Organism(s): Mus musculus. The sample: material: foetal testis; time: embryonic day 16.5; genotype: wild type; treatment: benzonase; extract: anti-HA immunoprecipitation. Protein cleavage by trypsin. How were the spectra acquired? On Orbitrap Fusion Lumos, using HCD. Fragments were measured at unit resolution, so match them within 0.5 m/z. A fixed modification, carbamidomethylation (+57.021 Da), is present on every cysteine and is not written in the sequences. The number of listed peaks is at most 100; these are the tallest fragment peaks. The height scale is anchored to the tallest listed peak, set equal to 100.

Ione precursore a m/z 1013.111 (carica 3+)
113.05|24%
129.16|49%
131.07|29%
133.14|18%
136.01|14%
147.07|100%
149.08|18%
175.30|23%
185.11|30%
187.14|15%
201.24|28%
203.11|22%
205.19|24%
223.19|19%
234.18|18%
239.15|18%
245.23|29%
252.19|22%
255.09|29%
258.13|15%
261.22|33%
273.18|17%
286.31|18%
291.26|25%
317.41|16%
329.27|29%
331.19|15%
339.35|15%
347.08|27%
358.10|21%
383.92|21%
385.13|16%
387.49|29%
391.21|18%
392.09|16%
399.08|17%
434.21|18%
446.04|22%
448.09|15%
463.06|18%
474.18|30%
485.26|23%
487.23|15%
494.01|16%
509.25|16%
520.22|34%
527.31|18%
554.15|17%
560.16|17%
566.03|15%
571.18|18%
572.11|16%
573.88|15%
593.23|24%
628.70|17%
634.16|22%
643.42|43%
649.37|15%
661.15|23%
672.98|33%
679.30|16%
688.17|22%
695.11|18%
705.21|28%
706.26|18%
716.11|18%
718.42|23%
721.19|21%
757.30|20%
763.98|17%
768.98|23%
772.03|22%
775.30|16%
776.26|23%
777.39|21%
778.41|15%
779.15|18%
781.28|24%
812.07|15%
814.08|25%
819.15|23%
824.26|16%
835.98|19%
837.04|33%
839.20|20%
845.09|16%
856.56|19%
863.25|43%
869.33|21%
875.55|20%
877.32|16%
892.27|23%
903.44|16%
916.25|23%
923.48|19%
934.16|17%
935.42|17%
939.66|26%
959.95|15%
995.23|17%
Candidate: GSDELFSTCVSNGPFIMSSSASAANGNDSK
Confidence: very likely
Calculated monoisotopic mass: 3036.3077 Da
Intensity explained: 13%
Backbone bonds with an ion: 7 of 29
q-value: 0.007
Protein: Polypyrimidine tract-binding protein 1 (Ptbp1, P17225)
Residues: 15-44
Protein's organism: Mus musculus
Residues whose order the peaks leave open: G1-A21, N27-S29
Peak assignments:
* 147.07 = y(1)+
* 463.06 = y(4)+
* 520.22 = y(5)+
* 634.16 = y(6)+
* 705.21 = y(7)+
* 776.26 = y(8)+
* 863.25 = y(9)+
* 688.17 = y(7)-NH3+